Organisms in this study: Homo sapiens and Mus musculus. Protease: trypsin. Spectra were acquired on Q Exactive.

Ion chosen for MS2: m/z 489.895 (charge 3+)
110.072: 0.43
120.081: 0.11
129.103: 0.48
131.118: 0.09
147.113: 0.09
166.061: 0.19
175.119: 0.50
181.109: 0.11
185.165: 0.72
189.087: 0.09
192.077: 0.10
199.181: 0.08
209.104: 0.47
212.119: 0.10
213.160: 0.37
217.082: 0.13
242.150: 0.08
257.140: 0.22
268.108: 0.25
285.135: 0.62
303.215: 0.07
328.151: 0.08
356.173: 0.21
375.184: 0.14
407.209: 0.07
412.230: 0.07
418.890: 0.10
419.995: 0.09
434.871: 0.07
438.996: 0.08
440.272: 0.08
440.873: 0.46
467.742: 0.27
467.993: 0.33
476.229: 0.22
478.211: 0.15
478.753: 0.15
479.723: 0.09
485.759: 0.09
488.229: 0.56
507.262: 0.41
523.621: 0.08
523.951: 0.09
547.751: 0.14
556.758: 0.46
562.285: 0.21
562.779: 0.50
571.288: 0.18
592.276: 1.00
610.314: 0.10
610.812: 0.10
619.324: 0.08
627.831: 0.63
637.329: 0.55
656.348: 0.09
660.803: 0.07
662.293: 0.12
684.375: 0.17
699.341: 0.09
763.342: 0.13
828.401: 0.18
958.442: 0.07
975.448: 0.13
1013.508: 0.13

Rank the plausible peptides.
FHAHPESSERDR (99%)

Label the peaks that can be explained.
H immonium (110.07) | F immonium (120.08) | y1 (175.12) | a2 (257.14) | b2 (285.14) | b3 (356.17) | y6++ (375.18) | y11+++ (440.87) | y8++ (488.23) | y9-H2O++ (547.75) | y9++ (556.76) | y10++ (592.28) | y11++ (660.80) | y8 (975.45)
Looks chimeric with: VLLQGKGDSEHKR, 3+, precursor 489.61. Ions: b2 (213.16) | y2 (303.22) | y3 (440.27) | y5 (656.35) | y7 (828.40) | y9 (1013.51)